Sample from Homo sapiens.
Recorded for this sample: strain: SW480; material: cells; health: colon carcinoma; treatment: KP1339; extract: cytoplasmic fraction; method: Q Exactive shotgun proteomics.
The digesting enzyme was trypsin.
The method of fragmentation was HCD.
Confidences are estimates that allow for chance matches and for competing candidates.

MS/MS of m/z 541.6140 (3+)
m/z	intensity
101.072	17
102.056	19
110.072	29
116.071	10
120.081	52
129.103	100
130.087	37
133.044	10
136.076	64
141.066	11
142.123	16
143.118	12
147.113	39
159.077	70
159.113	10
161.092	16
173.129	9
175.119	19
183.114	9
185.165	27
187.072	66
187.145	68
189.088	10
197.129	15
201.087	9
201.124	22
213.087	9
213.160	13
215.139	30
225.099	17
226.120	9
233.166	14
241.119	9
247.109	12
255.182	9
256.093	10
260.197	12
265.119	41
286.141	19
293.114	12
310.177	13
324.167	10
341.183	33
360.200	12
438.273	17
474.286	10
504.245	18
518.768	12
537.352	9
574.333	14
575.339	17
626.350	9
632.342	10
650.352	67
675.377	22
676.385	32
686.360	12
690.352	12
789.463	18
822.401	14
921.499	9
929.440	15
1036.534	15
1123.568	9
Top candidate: DAVITSN[+0.9840]GTLPDKYK
Chance of being right: 99%
Competing matches: none close
Formula: C71H115N17O26
Bonds covered: 9 of 14
Protein's organism: Homo sapiens
Measured neutral mass: 1621.820 Da
Identified fragments:
147.113 → y1
310.177 → y2
438.273 → y3
650.352 → y5
921.499 → y8
1036.534 → y9
518.768 → y9^2
1123.568 → y10
187.072 → b2
286.141 → b3
129.103 → y1-H2O
130.087 → y1-NH3
632.342 → y5-H2O
159.077 → a2
341.183 → int(PDK)
504.245 → int(PDKY)
136.076 → Imm-Y